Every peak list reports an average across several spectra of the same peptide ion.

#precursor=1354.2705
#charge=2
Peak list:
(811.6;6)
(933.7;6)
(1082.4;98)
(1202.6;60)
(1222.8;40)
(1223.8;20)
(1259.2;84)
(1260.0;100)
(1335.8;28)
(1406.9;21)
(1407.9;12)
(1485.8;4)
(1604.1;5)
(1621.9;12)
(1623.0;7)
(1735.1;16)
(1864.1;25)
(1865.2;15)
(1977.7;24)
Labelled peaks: 1485.8 = y_14; 1222.8 = b_5; 1335.8 = b_6 +I; 1406.9 = b_7 +A; 1621.9 = b_9 +SQ; 811.6 = b_9²⁺; 1735.1 = b_10 +L; 1864.1 = b_11 +E; 1082.4 = b_14²⁺ +LGE; 1202.6 = b_16²⁺ +IQ; 1259.2 = b_17²⁺ +L; 1604.1 = b_9-H2O; 1223.8 = b_5 iso1; 1407.9 = b_7 iso1; 1623.0 = b_9 iso1; 1865.2 = b_11 iso1
Putative peptide: [iTRAQ8plex]-K[iTRAQ8plex]QLEDIASQLELGEIQLAT
Probability: 0.99
Modifications: an iTRAQ 8-plex tag on the N-terminus and an iTRAQ 8-plex tag on K1
Share of listed intensity explained: 78%
Bond coverage: 9 of 18
Order not shown by the fragments: K1-D5, S8-Q9, L12-E14, I15-Q16, A18-T19

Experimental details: In terms of species, the sample is from Arabidopsis thaliana. Precursor fragmentation: CID. Fragment tolerance: 0.5 m/z.